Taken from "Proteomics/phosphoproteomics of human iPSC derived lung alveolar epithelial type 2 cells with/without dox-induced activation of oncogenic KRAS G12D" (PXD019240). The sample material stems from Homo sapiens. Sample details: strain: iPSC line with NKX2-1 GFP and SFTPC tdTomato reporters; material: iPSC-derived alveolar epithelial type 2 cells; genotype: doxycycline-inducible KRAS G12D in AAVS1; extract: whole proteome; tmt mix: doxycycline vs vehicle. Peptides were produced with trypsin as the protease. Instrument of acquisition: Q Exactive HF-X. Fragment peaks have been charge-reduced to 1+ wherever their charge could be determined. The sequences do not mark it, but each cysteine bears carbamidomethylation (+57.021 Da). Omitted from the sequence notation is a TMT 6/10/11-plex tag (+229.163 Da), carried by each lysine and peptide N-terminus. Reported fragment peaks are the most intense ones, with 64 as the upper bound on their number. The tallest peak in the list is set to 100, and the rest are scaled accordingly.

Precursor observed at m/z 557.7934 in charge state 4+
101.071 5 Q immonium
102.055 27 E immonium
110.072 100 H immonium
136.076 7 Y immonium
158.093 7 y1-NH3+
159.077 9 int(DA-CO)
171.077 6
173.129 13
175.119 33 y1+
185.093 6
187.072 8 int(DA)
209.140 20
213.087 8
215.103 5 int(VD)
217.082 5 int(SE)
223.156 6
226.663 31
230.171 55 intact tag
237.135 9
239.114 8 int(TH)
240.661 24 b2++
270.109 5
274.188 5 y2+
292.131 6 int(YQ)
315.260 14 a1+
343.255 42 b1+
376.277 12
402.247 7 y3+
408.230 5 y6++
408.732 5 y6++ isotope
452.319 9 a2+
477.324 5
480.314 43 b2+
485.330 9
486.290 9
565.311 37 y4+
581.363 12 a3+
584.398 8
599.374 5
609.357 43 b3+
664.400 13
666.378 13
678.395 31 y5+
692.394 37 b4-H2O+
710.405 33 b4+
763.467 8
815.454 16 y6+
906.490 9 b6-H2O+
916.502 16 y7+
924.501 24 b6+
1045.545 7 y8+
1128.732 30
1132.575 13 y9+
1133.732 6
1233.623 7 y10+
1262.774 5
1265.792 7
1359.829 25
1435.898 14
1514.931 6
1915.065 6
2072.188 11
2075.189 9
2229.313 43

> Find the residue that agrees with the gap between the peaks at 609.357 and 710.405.
The gap equals 101.048 and corresponds to threonine (T), which has a residue mass of 101.048.

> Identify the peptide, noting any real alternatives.
LHETVDATSETHIYQVR - 0.99